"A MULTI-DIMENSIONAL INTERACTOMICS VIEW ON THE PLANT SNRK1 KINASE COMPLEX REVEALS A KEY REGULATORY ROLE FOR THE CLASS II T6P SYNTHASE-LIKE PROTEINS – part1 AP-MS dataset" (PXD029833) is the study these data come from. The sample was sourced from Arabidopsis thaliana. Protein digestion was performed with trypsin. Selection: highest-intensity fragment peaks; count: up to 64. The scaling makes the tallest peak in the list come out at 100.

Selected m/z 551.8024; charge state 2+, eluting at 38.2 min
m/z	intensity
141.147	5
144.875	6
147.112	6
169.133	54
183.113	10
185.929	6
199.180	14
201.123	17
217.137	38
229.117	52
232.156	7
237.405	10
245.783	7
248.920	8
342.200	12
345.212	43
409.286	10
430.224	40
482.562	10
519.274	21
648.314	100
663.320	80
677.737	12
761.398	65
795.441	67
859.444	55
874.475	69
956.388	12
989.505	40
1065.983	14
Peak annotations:
147.112  y1
345.212  y3
519.274  y5
648.314  y6
761.398  y7
874.475  y8
989.505  y9
229.117  b2
342.200  b3
201.123  a2
Best match: IDLIESSPTK
Confidence: 99%
PTMs: none
Formula: C48H83N11O18
Monoisotopic mass: 1101.5918 Da
Share of listed intensity explained: 48%
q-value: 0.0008
Residues the ladder does not order: P8-T9